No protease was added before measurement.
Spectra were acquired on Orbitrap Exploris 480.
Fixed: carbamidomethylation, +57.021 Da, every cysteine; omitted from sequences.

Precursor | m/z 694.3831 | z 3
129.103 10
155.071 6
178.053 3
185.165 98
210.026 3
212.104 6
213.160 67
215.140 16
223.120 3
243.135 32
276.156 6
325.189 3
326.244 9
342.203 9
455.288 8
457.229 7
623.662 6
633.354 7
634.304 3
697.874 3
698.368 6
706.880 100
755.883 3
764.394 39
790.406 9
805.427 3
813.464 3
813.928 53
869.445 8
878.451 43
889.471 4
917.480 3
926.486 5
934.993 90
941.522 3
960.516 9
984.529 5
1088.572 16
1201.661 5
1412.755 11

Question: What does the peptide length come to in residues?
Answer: Residue count: 18.

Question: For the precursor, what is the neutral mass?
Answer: Result 2080.127 Da; calc: (m/z − 1.00728) × 3.

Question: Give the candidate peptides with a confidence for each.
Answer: {"LVLEVDPNIQAVRTQEKE": 0.99}

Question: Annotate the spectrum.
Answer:
  185.165 a(2)
  212.104 PN internal
  213.160 b(2)
  215.140 LE-CO internal
  243.135 LE internal
  276.156 y(2)
  325.189 PNI internal
  326.244 b(3)
  342.203 VLE internal
  455.288 b(4)
  457.229 LEVD internal
  623.662 y(16) 3+
  634.304 y(5)
  697.874 y(12)-H2O 2+
  698.368 y(12)-NH3 2+
  706.880 y(12) 2+
  755.883 y(13)-NH3 2+
  764.394 y(13) 2+
  790.406 y(6)
  813.928 y(14) 2+
  869.445 y(15)-H2O 2+
  878.451 y(15) 2+
  889.471 y(7)
  926.486 y(16)-NH3 2+
  934.993 y(16) 2+
  960.516 y(8)
  984.529 y(17) 2+
  1088.572 y(9)
  1201.661 y(10)
  1412.755 y(12)